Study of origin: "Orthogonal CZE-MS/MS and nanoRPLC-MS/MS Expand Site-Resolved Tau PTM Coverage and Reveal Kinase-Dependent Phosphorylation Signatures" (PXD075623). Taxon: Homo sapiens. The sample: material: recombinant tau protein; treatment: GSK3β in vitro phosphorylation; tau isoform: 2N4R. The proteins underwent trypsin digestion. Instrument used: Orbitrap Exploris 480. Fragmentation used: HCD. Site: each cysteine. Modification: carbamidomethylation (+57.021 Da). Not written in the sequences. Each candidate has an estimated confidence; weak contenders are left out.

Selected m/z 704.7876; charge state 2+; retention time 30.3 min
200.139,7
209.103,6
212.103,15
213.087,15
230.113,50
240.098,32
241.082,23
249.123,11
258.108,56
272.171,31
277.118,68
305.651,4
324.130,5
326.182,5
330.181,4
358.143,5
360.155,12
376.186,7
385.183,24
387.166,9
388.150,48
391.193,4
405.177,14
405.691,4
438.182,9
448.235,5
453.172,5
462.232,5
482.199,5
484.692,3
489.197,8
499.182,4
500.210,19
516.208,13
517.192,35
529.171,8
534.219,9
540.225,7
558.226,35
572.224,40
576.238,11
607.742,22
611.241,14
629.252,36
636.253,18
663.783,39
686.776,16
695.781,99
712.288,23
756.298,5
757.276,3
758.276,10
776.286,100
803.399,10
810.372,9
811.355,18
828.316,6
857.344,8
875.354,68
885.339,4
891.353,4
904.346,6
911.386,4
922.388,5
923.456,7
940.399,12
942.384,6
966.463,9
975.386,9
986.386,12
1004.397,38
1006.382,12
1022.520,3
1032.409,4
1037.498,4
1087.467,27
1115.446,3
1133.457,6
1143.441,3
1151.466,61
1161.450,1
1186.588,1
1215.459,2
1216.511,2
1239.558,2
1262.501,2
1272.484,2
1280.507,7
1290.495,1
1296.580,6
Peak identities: 385.183 y4; 500.210 y5 +D; 629.252 y6 +E; 776.286 y7 +M[Oxidation]; 875.354 y8 +V; 438.182 y8++; 1004.397 y9 +E; 1151.466 y10 +F; 576.238 y10++; 1280.507 y11 +E; 258.108 b2 +QE; 405.177 b3 +F; 534.219 b4 +E; 1161.450 b9; 482.199 y5-H2O; 611.241 y6-H2O; 712.288 y7-CH4SO; 758.276 y7-H2O; 811.355 y8-CH4SO; 857.344 y8-H2O; 940.399 y9-CH4SO; 986.386 y9-H2O; 1087.467 y10-CH4SO; 1133.457 y10-H2O; 1216.511 y11-CH4SO; 1262.501 y11-H2O; 240.098 b2-H2O; 241.082 b2-NH3; 387.166 b3-H2O; 388.150 b3-NH3; 516.208 b4-H2O; 517.192 b4-NH3; 891.353 b7-H2O; 1006.382 b8-H2O; 1143.441 b9-H2O; 572.224 b9-H2O++; 1215.459 b10-NH3; 607.742 b10-H2O++; 1272.484 b11-NH3; 636.253 b11-H2O++; 230.113 a2; 695.781 parent-H2O++; 209.103 int HA; 249.123 int EF-CO; 277.118 int EF; 324.130 int DHA; 376.186 int FEV; 453.172 int EDHA; 529.171 int M[Oxidation]EDH
Suggested sequence: QEFEVM[Oxidation]EDHAGT (99%)
PTMs: oxidation on M6 | Chemical formula: C58H85N15O24S | Theoretical neutral mass: 1407.5613 Da | Error: -0.4 ppm | Intensity explained: 77% | Backbone bonds with an ion: 9 of 11 | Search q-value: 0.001 | From protein: Microtubule-associated protein tau (MAPT, P10636) | Protein's organism: Homo sapiens | Measured neutral mass: 1407.561 Da | Cleavage: one end was not made by the enzyme